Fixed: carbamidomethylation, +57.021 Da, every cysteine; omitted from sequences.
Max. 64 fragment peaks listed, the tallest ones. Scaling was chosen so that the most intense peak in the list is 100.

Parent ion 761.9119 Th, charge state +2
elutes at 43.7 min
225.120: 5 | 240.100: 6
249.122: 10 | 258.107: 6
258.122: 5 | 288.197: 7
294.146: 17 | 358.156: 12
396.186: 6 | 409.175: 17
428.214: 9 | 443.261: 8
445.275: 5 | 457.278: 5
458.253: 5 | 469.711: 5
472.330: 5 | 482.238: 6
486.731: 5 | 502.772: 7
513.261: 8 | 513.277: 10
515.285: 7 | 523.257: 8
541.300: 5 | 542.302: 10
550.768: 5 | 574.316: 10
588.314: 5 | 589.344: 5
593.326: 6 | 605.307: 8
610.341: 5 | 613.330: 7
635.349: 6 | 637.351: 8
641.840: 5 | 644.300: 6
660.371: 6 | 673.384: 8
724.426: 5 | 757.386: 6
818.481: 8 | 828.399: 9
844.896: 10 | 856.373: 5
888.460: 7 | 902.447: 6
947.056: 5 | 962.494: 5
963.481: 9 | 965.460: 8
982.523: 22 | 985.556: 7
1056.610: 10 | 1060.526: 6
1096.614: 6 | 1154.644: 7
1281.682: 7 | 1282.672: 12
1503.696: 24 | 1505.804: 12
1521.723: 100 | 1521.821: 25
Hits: {"IQEGISFLLIDM(ox)K": "99%"}
Molecular formula: C69H115N15O21S
Explained intensity: 15%
Bonds covered: 6 of 12
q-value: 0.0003
Measured neutral mass: 1521.809 Da
Order not fixed by the main ion series: I1-Q2, E3-G4, S6-L8, M12-K13
Peak annotations:
294.146 → y2
409.175 → y3
635.349 → y5
982.523 → y8
1281.682 → y11
428.214 → b4
541.300 → b5
225.120 → b2-NH3
757.386 → b7-H2O

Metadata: Species sampled: Caulobacter vibrioides NA1000. Conditions of this sample: strain: NA1000; material: whole cells. Digested with trypsin. The instrument used was timsTOF Pro.